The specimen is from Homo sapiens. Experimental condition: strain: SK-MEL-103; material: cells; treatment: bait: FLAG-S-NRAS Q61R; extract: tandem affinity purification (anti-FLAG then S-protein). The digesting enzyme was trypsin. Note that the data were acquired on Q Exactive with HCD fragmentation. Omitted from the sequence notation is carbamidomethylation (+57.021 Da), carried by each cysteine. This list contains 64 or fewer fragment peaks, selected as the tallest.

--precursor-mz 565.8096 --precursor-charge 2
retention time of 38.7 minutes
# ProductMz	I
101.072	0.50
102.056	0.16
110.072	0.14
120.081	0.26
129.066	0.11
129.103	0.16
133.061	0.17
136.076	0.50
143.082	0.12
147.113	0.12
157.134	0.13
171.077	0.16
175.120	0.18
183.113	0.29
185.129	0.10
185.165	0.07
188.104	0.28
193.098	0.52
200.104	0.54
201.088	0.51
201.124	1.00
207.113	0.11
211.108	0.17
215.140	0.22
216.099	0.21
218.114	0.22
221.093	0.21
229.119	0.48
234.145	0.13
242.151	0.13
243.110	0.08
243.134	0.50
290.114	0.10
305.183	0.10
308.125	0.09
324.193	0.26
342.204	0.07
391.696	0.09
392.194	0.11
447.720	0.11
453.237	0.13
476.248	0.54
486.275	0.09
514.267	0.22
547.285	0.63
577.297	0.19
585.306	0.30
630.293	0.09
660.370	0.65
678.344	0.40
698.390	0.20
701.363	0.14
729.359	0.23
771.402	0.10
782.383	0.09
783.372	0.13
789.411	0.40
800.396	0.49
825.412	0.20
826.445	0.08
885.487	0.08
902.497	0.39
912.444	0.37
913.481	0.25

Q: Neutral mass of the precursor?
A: In daltons, 1129.605, from (m/z − 1.00728) × 2.

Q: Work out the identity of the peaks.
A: y1 = 147.113, y2 = 234.145, y3 = 305.183, y5 = 476.248, y6 = 547.285, y7 = 660.370, y8 = 789.411, y9 = 902.497, b2 = 229.119, b3 = 342.204, y1-H2O = 129.103, y8-H2O = 771.402, b2-H2O = 211.108, b3-H2O = 324.193, b4-H2O = 453.237, a1 = 102.056, a2 = 201.124, internal LAG = 242.151, internal AGN = 243.110

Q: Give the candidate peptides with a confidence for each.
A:
1. EVLELAGNASK, probability 0.99

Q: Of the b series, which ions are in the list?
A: b2 and b3.

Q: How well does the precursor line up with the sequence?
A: Calculated m/z: 565.8062; error: +6.0 ppm.

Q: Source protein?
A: Histone H2A.Z (H2AZ1, P0C0S5), residues 65 to 75; it is shared, with other genes numbering 1.